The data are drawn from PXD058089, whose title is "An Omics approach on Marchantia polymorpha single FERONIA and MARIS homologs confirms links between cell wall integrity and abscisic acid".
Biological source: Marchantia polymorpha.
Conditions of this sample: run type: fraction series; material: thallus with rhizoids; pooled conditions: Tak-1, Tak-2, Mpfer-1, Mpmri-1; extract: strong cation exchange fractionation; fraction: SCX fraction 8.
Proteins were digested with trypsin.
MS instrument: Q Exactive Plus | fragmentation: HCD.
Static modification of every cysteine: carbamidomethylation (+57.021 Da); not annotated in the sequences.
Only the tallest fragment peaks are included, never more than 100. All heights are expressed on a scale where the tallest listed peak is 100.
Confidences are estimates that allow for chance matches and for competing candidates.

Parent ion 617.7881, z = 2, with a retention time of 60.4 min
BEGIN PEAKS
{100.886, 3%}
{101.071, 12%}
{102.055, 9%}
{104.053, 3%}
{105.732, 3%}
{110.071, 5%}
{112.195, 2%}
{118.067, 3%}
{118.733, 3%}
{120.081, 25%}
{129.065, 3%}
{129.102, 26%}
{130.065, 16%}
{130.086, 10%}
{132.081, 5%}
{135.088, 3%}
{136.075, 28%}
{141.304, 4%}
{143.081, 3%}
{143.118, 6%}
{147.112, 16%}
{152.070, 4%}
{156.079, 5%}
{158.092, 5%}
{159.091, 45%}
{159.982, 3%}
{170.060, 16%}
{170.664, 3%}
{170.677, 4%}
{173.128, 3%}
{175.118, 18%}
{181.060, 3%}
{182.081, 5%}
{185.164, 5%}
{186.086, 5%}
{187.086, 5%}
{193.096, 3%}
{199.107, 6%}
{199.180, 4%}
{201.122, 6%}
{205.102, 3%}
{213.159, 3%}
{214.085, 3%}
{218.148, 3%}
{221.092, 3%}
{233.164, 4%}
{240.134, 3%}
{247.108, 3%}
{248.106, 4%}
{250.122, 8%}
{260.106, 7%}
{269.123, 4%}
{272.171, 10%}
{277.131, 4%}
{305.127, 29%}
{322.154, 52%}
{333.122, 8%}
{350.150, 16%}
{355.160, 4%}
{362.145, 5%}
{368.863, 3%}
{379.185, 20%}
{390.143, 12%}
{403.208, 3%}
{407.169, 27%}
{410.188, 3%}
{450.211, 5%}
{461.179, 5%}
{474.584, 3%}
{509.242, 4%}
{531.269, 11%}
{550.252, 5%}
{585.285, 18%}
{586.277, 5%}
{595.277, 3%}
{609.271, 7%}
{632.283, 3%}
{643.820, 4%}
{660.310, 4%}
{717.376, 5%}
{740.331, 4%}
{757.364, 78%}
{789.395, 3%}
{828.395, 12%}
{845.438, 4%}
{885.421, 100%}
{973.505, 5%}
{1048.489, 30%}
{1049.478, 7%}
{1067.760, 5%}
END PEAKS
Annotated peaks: 175.118 is y1 +R; 272.171 is y2 +P; 403.208 is y3 +M; 531.269 is y4 +Q; 660.310 is y5 +E; 757.364 is y6 +P; 379.185 is y6++; 828.395 is y7 +A; 885.421 is y8 +G; 1048.489 is y9 +Y; 350.150 is b2 +WY; 407.169 is b3 +G; 158.092 is y1-NH3; 740.331 is y6-NH3; 322.154 is a2; 609.271 is prec-NH3++; 129.065 is internal-GA; 193.096 is internal-YG-CO; 221.092 is internal-YG; 260.106 is internal-QM; 355.160 is internal-PEQ; 101.071 is imm. Q; 102.055 is imm. E; 104.053 is imm. M; 136.075 is imm. Y; 159.091 is imm. W
Ranking: {"WYGAPEQMPR": 0.99}
Mods: none; Elemental formula: C56H79N15O15S; Calculated monoisotopic mass: 1233.5601 Da; Explained intensity: 56%; Cleavages seen: 9 of 9; Protein: NAD(P)-binding domain-containing protein (AXG93_2637s1060, A0A176VDI5); Position in protein: 151-160; Species: Marchantia polymorpha; Observed mass: 1233.562 Da; Order taken from the database: none